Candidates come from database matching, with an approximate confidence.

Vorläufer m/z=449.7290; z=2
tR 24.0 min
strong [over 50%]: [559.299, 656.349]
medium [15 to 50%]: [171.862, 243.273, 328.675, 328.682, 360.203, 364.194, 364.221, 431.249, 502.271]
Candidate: GQGPGQAQR (90%)
Monoisotopic mass: 897.4417 Da; Bond coverage: 3 of 8; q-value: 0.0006; Protein: Tbc2 translation factor, chloroplastic (CHLRE_17g728864v5, A0A2K3CQV1); Residues: 148-156; Order not shown by the fragments: G1-G3, Q6-R9
Peak identities: y6(2+) (328.675) | y4 (502.271) | y5 (559.299) | y6 (656.349)

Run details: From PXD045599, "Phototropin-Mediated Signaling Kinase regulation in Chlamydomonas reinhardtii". The specimen is from Chlamydomonas reinhardtii. Peptides were produced with trypsin as the protease. Analysis was carried out on TripleTOF 5600.